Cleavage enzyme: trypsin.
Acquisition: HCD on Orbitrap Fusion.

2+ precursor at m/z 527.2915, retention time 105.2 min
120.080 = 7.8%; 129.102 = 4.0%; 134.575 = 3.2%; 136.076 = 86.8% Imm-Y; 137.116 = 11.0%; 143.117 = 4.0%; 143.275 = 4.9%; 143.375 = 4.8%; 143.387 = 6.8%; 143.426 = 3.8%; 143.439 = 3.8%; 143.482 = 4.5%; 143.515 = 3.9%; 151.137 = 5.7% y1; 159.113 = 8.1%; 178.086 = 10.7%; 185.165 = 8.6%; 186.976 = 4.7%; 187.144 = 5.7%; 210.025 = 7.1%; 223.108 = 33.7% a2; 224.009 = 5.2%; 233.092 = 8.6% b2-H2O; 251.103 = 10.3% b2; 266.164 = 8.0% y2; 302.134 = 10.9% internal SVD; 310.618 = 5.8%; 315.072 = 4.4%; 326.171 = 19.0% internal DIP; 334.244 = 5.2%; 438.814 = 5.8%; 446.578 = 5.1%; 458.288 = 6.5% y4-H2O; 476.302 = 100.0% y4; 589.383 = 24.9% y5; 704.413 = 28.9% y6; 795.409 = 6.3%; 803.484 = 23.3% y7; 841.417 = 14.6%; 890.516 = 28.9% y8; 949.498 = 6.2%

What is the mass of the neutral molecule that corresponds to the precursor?
From (m/z − 1.00728) × 2 we get 1052.568 Da.

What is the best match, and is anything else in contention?
1) YSVDIPLDK[+4.0251] [almost certain, 99%]